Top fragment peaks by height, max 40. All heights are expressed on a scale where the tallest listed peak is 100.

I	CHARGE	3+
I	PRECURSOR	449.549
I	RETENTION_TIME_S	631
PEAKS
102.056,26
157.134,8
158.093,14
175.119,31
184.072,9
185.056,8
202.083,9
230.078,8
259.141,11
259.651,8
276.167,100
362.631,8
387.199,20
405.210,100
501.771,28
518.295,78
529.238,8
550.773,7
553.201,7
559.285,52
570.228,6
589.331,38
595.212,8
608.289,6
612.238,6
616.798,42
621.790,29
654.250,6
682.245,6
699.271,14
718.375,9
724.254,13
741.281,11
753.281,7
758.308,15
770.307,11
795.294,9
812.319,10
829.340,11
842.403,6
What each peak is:
y3: 405.210
y2: 276.167
y4: 518.295
y9^2+: 559.285
y10^2+: 616.798
y5: 589.331
y1: 175.119
y8^2+: 501.771
immonium E: 102.056
y3-H2O: 387.199
b6: 758.308
y1-NH3: 158.093
y2-NH3: 259.141
b7: 829.340
b6-NH3: 741.281
b7-NH3: 812.319
y6: 718.375
a2: 202.083
b2: 230.078
y4^2+: 259.651
int. DRQE: 529.238
y9-NH3^2+: 550.773
b5-NH3: 612.238
y10-NH3^2+: 608.289
Proposed sequence: NDDRQEAIETR
Match probability: 99%
Molecular formula: C52H87N19O23 | Explained intensity: 81% | Backbone bonds with an ion: 9 of 10 | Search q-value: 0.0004 | Protein match: Adenylate kinase (adk, A0A0S4KQT4) | Location: 161-171 | Taxon: Candidatus Nitrospira

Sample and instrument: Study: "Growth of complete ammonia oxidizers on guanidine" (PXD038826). The biological source of the sample is Candidatus Nitrospira inopinata. Proteolysis: trypsin. Spectra from Q Exactive HF, fragmentation method HCD.